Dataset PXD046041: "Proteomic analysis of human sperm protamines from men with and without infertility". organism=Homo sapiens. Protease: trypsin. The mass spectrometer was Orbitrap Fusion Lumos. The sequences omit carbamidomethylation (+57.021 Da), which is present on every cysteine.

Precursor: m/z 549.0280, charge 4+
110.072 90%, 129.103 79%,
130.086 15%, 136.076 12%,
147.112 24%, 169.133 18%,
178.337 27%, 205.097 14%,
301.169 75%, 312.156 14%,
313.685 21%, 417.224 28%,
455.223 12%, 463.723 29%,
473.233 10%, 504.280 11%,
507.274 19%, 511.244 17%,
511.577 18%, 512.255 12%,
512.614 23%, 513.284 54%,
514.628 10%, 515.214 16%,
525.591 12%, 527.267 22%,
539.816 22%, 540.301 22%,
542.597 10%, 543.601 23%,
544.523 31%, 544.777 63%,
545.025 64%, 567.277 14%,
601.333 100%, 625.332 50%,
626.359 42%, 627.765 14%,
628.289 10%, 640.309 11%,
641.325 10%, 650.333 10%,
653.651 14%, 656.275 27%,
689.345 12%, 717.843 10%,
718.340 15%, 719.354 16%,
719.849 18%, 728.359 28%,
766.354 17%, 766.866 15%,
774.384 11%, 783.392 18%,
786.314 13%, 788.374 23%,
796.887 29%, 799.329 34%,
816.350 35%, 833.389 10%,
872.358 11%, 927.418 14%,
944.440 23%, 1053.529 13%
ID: QADRESEKPVDSLHPGAGTAK, highly likely
Formula: C91H149N29O34; Monoisotopic mass: 2192.0822 Da; Precursor mass error: +0.3 ppm; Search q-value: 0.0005; Protein's organism: Homo sapiens; Order not fixed by the main ion series: Q1-E7, P9-V10, S12-L13, G16-A20
Matched peaks: imm(H) (110.072); y1-H2O (129.103); y1-NH3 (130.086); y1 (147.112); y7²⁺ (301.169); internal PVD (312.156); y13³⁺ (417.224); internal PGAGTA (455.223); b8-H2O²⁺ (463.723); y6 (504.280); b9-H2O²⁺ (512.255); y11²⁺ (527.267); prec-H2O⁴⁺ (544.523); prec-NH3⁴⁺ (544.777); prec-NH3⁴⁺+i (545.025); y7 (601.333); y13²⁺ (625.332); b11²⁺ (628.289); b13-H2O²⁺ (719.354); b13-NH3²⁺ (719.849); b13²⁺ (728.359); b14-NH3²⁺ (788.374); b14²⁺ (796.887); b7-NH3 (799.329); b7 (816.350); b8-NH3 (927.418); b8 (944.440); y11 (1053.529)